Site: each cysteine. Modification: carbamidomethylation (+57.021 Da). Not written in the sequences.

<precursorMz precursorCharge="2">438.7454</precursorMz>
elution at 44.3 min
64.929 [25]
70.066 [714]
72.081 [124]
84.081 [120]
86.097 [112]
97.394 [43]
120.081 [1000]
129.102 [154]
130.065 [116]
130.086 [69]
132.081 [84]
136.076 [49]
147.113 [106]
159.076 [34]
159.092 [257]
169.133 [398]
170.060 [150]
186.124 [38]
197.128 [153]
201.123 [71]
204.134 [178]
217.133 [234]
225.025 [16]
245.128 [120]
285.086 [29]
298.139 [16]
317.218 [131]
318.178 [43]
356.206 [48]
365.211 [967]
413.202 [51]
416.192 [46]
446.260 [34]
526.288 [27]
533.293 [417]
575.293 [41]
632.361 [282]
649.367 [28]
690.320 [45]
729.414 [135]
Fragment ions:
| m/z | ion |
|---|---|
| 147.113 | y1+ +K |
| 204.134 | y2+ +G |
| 317.218 | y3+ +L |
| 446.260 | y4+ +E |
| 533.293 | y5+ +S |
| 632.361 | y6+ +V |
| 729.414 | y7+ +P |
| 365.211 | y7++ |
| 245.128 | b2+ +FP |
| 129.102 | y1-H2O+ |
| 130.086 | y1-NH3+ |
| 186.124 | y2-H2O+ |
| 356.206 | y7-H2O++ |
| 217.133 | a2+ |
| 169.133 | internal PV-CO |
| 197.128 | internal PV |
| 413.202 | internal PVSE |
| 526.288 | internal PVSEL |
| 70.066 | P immonium |
| 72.081 | V immonium |
| 84.081 | K-NH3 immonium |
| 86.097 | L/I immonium |
| 120.081 | F immonium |
Proposed peptides:
1. FPVSELGK	0.99
Modifications: none
Molecular formula: C41H65N9O12
Precursor mass error: +1.1 ppm
Cleavages seen: 7 of 7
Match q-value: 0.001
Order not shown by the fragments: none

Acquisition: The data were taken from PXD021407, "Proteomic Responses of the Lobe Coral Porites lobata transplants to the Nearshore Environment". Species of origin: Porites lobata. Recorded for this sample: material: coral fragment; extract: host S9 post-mitochondrial protein fraction, tryptic digest. Digestion: trypsin. These are HCD spectra acquired on Q Exactive.